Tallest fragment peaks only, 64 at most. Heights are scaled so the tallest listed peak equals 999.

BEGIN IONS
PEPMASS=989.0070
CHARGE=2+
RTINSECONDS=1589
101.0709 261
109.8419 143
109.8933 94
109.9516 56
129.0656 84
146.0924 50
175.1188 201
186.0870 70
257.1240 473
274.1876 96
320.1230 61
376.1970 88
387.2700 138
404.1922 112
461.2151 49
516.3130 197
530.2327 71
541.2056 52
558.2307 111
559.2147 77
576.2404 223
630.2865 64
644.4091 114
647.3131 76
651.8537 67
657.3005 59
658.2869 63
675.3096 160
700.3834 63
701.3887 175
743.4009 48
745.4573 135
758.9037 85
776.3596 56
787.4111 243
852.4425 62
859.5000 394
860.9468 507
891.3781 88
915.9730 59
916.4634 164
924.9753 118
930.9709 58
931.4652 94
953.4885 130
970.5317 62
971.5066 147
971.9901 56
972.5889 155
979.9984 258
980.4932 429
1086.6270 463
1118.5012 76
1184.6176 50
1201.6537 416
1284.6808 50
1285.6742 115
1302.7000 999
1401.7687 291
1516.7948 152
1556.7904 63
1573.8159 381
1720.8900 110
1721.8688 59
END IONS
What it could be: {"AGQFGDVTDNINTKEIVR": "99%"}
Elemental formula: C84H137N25O30 | Theoretical neutral mass: 1975.9963 Da | Bond coverage: 17 of 17 | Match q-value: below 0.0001 | Organism: Akkermansia muciniphila | Measured neutral mass: 1975.999 Da | Order not fixed by the main ion series: none
Peaks accounted for: 175.1188 y_1; 274.1876 y_2; 387.2700 y_3; 516.3130 y_4; 644.4091 y_5; 745.4573 y_6; 859.5000 y_7; 972.5889 y_8; 1086.6270 y_9; 1201.6537 y_10; 1302.7000 y_11; 651.8537 y_11++; 1401.7687 y_12; 701.3887 y_12++; 1516.7948 y_13; 758.9037 y_13++; 1573.8159 y_14; 787.4111 y_14++; 1720.8900 y_15; 860.9468 y_15++; 924.9753 y_16++; 953.4885 y_17++; 129.0656 b_2; 257.1240 b_3; 404.1922 b_4; 461.2151 b_5; 576.2404 b_6; 675.3096 b_7; 776.3596 b_8; 891.3781 b_9; 1118.5012 b_11; 1184.6176 y_10-NH3; 1284.6808 y_11-H2O; 1285.6742 y_11-NH3; 1556.7904 y_14-NH3; 915.9730 y_16-H2O++; 916.4634 y_16-NH3++; 558.2307 b_6-H2O; 559.2147 b_6-NH3; 657.3005 b_7-H2O; 658.2869 b_7-NH3; 101.0709 a_2; 376.1970 a_4; 647.3131 a_7; 979.9984 prec-H2O++; 980.4932 prec-NH3++; 186.0870 internal GQ; 320.1230 internal FGD

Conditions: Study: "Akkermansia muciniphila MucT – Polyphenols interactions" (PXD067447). The analysed material came from Akkermansia muciniphila ATCC BAA-835. Sample details: strain: MucT (ATCC BAA-835); material: cells; medium: basal medium; treatment: vehicle control; time: 21 h. Digestion: trypsin. The instrument in this experiment was Orbitrap Exploris 480; ions were fragmented by HCD.